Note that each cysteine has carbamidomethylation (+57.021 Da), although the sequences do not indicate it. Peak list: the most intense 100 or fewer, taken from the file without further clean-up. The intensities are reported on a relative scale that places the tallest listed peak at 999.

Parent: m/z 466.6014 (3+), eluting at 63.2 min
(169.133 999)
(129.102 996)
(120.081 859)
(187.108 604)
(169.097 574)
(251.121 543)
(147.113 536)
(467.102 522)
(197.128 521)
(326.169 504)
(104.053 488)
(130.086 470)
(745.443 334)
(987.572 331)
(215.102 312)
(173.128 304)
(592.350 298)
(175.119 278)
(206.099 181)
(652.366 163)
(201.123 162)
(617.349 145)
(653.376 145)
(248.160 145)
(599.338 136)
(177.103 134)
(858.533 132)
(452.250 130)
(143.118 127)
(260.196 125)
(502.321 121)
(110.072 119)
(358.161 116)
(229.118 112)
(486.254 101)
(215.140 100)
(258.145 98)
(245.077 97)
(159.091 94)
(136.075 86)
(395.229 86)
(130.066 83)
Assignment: VDPVEIKDELLK - 99%
Calculated monoisotopic mass: 1396.7813 Da | Error: +0.7 ppm | Matched intensity: 42% | Bond coverage: 8 of 11 | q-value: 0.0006 | Taxon: Dreissena polymorpha | Observed mass: 1396.782 Da
Marked peaks:
  129.102 y1-H2O
  130.086 y1-NH3
  147.113 y1
  187.108 a2
  215.102 b2
  260.196 y2
  326.169 internal PVE
  358.161 internal DEL
  486.254 internal EIKD
  502.321 y4
  592.350 y10++
  599.338 y5-H2O
  617.349 y5
  745.443 y6
  858.533 y7
  987.572 y8

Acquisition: The sample is from Dreissena polymorpha. For digestion, trypsin was used. The measurements were made on Q Exactive HF.